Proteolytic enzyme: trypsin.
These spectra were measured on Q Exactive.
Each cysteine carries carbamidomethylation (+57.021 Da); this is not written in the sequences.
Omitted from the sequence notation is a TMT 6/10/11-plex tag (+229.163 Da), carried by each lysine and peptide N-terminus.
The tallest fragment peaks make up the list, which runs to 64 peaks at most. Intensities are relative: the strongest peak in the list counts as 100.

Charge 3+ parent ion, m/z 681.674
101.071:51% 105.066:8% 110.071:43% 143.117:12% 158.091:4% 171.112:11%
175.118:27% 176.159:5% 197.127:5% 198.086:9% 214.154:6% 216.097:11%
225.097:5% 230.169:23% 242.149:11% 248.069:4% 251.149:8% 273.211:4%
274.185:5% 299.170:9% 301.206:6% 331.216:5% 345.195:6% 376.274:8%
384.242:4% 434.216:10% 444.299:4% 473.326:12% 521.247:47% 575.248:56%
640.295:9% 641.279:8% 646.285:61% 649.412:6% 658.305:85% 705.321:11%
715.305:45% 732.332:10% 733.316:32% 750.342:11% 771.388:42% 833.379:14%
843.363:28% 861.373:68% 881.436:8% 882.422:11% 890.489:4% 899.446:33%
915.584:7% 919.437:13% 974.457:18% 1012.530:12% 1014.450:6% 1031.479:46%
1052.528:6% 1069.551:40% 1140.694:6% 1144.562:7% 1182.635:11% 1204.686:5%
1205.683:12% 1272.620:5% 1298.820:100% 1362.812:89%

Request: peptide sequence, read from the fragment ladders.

The precursor at m/z 681.674, charge 3+, has a neutral mass of 2042.000 Da.

y series, read from the C-terminus, beginning at water plus a proton (19.018):
y1 175.118: +156.100 = R
y2 274.185: +99.067 = V
y3 434.216: +160.031 = C(+57.02)
y4 521.247: +87.031 = S
y5 658.305: +137.058 = H
y6 771.388: +113.083 = L/I
y7 899.446: +128.058 = Q
y8 1012.530: +113.084 = L/I
y9 1069.551: +57.021 = G
y10 1182.635: +113.084 = L/I
Last y ion to MH+: 860.37 = a stretch of undetermined residues

b series from the N-terminal end, starting value H+ (1.007):
b1 345.195: +344.188 = D with the terminal +229.16
b3 575.248: +230.053 = tentatively D + D
b4 646.285: +71.037 = A
b5 733.316: +87.031 = S
b6 861.373: +128.057 = Q
b7 974.457: +113.084 = L/I
b8 1031.479: +57.022 = G
b9 1144.562: +113.083 = L/I
b10 1272.620: +128.058 = Q

Combined: D(230.053 Da)ASQLGLQLHSCVR. These steps give only the mass of each gap. Leu and Ile weigh the same, so both are written L.

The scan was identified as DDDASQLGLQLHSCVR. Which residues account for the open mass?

DD weighs 230.054, for the gap of 230.053.
Total: 2042.005 Da calculated, 2042.000 Da from the precursor.

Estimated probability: 0.99
What each peak is: 175.118 is y(1), 274.185 is y(2), 434.216 is y(3), 521.247 is y(4), 658.305 is y(5), 771.388 is y(6), 899.446 is y(7), 1012.530 is y(8), 1069.551 is y(9), 1182.635 is y(10), 345.195 is b(1), 575.248 is b(3), 646.285 is b(4), 733.316 is b(5), 861.373 is b(6), 974.457 is b(7), 1031.479 is b(8), 1144.562 is b(9), 1272.620 is b(10), 158.091 is y(1)-NH3, 640.295 is y(5)-H2O, 641.279 is y(5)-NH3, 881.436 is y(7)-H2O, 882.422 is y(7)-NH3, 1052.528 is y(9)-NH3, 715.305 is b(5)-H2O, 843.363 is b(6)-H2O, 1014.450 is b(8)-NH3, 705.321 is a(5), 833.379 is a(6), 143.117 is int LG-CO, 171.112 is int LG, 198.086 is int SQ-H2O, 214.154 is int QL-CO, 216.097 is int SQ, 225.097 is int HS, 242.149 is int QL, 248.069 is int SC, 251.149 is int LH, 299.170 is int QLG, 101.071 is immonium Q, 110.071 is immonium H, 230.169 is intact tag